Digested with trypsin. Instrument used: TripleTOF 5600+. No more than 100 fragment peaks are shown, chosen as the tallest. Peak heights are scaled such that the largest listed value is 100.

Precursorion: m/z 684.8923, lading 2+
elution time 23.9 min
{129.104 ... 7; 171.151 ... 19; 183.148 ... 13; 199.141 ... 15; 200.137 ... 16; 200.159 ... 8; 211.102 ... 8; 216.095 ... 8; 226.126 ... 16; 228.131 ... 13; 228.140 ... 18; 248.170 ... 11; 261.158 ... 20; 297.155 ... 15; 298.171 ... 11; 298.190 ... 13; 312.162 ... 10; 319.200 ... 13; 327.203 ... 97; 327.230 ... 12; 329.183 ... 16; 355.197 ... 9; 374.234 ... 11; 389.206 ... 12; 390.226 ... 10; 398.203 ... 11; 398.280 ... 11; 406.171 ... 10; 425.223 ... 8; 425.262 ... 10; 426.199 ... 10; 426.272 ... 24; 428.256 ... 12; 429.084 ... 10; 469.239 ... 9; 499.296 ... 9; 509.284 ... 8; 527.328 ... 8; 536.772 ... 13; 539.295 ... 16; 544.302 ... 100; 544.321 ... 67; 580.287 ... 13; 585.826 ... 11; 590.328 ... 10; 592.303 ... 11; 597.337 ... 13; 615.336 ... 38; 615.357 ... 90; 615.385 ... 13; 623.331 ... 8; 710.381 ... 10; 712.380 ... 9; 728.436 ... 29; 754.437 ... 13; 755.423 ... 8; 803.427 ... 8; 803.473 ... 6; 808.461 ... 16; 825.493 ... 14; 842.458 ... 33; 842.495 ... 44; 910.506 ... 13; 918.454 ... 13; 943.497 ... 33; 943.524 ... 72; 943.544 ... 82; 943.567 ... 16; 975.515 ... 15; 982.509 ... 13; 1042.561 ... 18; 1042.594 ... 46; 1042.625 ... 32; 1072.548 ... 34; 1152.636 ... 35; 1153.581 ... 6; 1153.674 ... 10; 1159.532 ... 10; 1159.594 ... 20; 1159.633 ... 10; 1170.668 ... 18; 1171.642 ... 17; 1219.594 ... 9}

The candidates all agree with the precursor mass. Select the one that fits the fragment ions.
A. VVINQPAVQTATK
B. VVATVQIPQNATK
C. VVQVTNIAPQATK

(C)
In terms of matched b and y ions, the counts are 6 for A, 4 for B and 15 for C.

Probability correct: 0.99
Ions assigned: 129.10 -> y1-H2O, 171.15 -> a2, 199.14 -> b2, 297.16 -> APQ internal, 319.20 -> y3, 327.20 -> b3, 329.18 -> QVT internal, 398.20 -> PQAT internal, 398.28 -> a4, 426.27 -> b4, 527.33 -> b5, 544.30 -> y5, 585.83 -> y11(2+), 597.34 -> y6-H2O, 615.34 -> y6, 728.44 -> y7, 754.44 -> b7, 808.46 -> b8-NH3, 825.49 -> b8, 842.46 -> y8, 943.52 -> y9, 1042.59 -> y10, 1152.64 -> y11-H2O, 1170.67 -> y11